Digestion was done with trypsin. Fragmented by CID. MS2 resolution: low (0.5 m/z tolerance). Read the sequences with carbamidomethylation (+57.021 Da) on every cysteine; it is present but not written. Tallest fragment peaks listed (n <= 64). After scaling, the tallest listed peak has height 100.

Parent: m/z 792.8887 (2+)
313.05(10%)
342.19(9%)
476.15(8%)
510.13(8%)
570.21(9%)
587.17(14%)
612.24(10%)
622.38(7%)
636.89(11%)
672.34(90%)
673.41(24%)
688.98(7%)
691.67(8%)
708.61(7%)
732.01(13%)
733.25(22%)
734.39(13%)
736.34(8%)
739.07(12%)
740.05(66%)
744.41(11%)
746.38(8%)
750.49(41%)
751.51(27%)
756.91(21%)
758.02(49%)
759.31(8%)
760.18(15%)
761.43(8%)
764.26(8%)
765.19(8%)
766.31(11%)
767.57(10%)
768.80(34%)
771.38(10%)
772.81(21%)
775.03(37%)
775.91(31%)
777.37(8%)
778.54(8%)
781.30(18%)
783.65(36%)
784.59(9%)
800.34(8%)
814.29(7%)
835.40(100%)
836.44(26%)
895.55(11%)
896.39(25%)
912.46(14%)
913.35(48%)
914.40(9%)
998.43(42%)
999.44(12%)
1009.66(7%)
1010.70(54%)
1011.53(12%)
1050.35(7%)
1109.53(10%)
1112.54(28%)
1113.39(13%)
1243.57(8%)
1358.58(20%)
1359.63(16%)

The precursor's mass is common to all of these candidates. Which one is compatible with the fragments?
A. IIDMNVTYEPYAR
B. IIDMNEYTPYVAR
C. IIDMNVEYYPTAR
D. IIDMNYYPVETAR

IIDMNYYPVETAR, option D. The matched b and y ions number 8 for A, 8 for B, 8 for C and 15 for D.

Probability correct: 99%
Labelled peaks: b3 342.19, y4 476.15, b5-NH3 570.21, b5 587.17, y10(2+) 622.38, y6 672.34, y6 isotope 673.41, b6-NH3 733.25, b6-NH3 isotope 734.39, y12(2+) 736.34, b6 750.49, parent-H2O(2+) 783.65, y7 835.40, y7 isotope 836.44, b7-NH3 896.39, b7 913.35, b7 isotope 914.40, y8 998.43, y8 isotope 999.44, b9 1109.53, y9 1112.54, y9 isotope 1113.39, y10 1243.57, y11 1358.58, y11 isotope 1359.63